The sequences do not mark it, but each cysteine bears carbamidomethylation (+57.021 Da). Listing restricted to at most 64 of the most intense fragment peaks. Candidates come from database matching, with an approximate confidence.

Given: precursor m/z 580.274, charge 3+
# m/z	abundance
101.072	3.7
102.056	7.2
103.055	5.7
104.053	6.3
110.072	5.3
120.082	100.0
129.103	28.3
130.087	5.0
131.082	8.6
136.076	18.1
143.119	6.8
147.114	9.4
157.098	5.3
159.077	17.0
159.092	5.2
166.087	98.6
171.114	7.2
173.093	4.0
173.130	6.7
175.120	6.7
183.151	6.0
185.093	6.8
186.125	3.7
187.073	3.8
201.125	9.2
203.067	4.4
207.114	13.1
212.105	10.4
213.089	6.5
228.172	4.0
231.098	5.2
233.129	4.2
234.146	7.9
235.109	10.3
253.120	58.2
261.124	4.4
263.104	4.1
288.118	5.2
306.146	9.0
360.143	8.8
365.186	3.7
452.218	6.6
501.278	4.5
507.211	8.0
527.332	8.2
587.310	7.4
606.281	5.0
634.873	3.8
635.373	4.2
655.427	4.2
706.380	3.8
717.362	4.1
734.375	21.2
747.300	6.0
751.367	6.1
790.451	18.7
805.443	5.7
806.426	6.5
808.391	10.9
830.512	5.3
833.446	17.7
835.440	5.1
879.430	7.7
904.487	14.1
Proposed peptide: TGEIECGLAGGIESMSK 0.90
Mods: only the fixed ones
Elemental formula: C70H119N19O28S2
Matched intensity: 19%
Backbone bonds with an ion: 10 of 16
From protein: acetyl-CoA C-acyltransferase (POT1, A0A1D8PRL6)
Residues: 128-144
Protein's organism: Candida albicans
Residues whose order the peaks leave open: T1-G2, I4-G7, G11-E13
Annotated peaks:
E immonium	102.056
M immonium	104.053
y1-H2O	129.103
y1-NH3	130.087
a2	131.082
y1	147.114
b2	159.077
y2	234.146
b3	288.118
y3	365.186
y4	452.218
b7	747.300
y7	751.367
y8	808.391
y9	879.430

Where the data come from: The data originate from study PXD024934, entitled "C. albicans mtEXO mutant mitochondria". Sample source (organism): Candida albicans. Experimental condition: material: isolated mitochondria; extract: FASP trypsin digest. The peptides result from digestion with trypsin. MS instrument: LTQ Orbitrap Elite | fragmentation: HCD.